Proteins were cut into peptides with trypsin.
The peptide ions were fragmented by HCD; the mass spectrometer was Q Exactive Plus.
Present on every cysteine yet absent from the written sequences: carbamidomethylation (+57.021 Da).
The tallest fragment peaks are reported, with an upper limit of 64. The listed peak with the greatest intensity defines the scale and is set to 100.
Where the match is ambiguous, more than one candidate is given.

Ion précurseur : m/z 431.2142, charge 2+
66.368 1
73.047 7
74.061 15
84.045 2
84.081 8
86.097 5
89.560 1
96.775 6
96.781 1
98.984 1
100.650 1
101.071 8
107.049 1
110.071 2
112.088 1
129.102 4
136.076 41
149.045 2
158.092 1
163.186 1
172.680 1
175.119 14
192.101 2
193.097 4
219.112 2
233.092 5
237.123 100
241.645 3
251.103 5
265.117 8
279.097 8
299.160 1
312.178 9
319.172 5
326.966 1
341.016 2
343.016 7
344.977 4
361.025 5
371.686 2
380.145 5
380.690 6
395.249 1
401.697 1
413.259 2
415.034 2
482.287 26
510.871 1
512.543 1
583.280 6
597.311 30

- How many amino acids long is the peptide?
  The peptide is 7 residues long.

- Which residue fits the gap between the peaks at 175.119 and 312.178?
  That is a gap of 137.059, so it matches histidine (H) (residue mass 137.059).

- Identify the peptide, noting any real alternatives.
  TYDGIHR
Assignment confidence: 98%
Alternatives: none

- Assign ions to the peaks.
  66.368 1 [?]
73.047 7 [?]
74.061 15 [a1]
84.045 2 [?]
84.081 8 [?]
86.097 5 [imm L/I]
89.560 1 [?]
96.775 6 [?]
96.781 1 [?]
98.984 1 [?]
100.650 1 [?]
101.071 8 [?]
107.049 1 [?]
110.071 2 [imm H]
112.088 1 [imm R-17]
129.102 4 [?]
136.076 41 [imm Y]
149.045 2 [?]
158.092 1 [y1-17]
163.186 1 [?]
172.680 1 [?]
175.119 14 [y1]
192.101 2 [?]
193.097 4 [?]
219.112 2 [?]
233.092 5 [?]
237.123 100 [a2]
241.645 3 [y4(2+)]
251.103 5 [internal YD-28]
265.117 8 [b2]
279.097 8 [internal YD]
299.160 1 [y5(2+)]
312.178 9 [y2]
319.172 5 [?]
326.966 1 [?]
341.016 2 [?]
343.016 7 [?]
344.977 4 [?]
361.025 5 [?]
371.686 2 [y6-18(2+)]
380.145 5 [b3]
380.690 6 [y6(2+)]
395.249 1 [?]
401.697 1 [?]
413.259 2 [?]
415.034 2 [?]
482.287 26 [y4]
510.871 1 [?]
512.543 1 [?]
583.280 6 [?]
597.311 30 [y5]

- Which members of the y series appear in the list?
  y1, y2, y4, y5 and y6.